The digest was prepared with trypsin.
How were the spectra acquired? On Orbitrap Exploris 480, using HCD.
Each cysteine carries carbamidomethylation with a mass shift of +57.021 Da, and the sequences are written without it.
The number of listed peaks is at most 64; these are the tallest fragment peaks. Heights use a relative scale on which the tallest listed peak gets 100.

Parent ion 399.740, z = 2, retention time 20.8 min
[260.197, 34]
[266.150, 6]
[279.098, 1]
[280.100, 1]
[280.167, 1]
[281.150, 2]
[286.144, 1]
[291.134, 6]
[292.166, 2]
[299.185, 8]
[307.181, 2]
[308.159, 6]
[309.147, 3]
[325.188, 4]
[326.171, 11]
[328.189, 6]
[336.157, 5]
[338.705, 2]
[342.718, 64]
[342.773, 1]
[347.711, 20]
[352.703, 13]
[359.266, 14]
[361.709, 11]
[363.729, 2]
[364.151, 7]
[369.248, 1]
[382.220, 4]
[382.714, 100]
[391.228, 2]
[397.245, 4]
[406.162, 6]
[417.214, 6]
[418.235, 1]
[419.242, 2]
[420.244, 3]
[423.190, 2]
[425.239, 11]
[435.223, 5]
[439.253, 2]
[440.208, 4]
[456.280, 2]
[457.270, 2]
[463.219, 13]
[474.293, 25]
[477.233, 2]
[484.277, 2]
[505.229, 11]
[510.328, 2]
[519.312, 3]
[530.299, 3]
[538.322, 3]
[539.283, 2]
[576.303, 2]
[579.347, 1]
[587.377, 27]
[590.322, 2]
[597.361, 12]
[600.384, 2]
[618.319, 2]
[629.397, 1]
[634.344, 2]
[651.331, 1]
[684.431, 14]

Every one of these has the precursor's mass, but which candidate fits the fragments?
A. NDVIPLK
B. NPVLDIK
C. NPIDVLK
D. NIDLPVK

NPIDVLK, labeled C.

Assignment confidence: confident
Ions assigned:
y2	260.197
y3	359.266
y4	474.293
y5	587.377
y6	684.431
y6^2+	342.718
b3	325.188
b5	539.283
y4-18	456.280
y4-17	457.270
b3-18	307.181
b3-17	308.159
b4-17	423.190
prec-17^2+	391.228
PID internal	326.171
IDV internal	328.189
PIDV internal	425.239
PIDVL internal	538.322